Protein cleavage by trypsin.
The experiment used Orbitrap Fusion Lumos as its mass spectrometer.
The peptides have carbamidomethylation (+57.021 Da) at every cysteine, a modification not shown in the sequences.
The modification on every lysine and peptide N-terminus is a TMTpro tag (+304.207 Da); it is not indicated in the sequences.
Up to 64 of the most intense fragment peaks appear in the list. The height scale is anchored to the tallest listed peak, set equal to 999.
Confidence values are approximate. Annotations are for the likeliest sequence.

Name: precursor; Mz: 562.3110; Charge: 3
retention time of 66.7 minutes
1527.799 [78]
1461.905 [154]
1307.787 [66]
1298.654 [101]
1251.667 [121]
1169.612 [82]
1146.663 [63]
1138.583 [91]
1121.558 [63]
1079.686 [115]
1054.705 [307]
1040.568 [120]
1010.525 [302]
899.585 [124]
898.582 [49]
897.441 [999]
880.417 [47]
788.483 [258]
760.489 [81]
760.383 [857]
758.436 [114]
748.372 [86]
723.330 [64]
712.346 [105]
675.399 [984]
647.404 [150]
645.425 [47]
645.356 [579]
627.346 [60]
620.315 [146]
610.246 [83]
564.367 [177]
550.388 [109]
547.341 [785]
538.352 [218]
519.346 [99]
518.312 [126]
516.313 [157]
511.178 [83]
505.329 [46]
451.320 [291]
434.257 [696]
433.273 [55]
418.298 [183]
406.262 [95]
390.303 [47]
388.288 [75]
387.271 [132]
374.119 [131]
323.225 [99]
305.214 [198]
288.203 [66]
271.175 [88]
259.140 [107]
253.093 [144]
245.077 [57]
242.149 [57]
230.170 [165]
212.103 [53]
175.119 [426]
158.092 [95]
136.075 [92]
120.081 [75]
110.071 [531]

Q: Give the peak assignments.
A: H immonium = 110.071 | y1-NH3 = 158.092 | y1 = 175.119 | int LQ = 242.149 | int DE = 245.077 | int HD = 253.093 | y2-NH3 = 271.175 | y2 = 288.203 | cleaved tag = 305.214 | int DEE = 374.119 | y3 = 387.271 | a1 = 406.262 | b1 = 434.257 | int HDEE = 511.178 | y4 = 516.313 | a2 = 519.346 | b2 = 547.341 | y5-H2O = 627.346 | y5 = 645.356 | a3 = 647.404 | b3 = 675.399 | y6 = 760.383 | a4 = 760.489 | b4 = 788.483 | y7-NH3 = 880.417 | y7 = 897.441 | y8 = 1010.525 | b6 = 1040.568 | y9-NH3 = 1121.558 | y9 = 1138.583 | b7 = 1169.612 | y10 = 1251.667 | b8 = 1298.654

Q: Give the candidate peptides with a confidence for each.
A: ELQIHDEEVLR
Confidence in the match: 99%

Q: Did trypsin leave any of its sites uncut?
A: None were missed.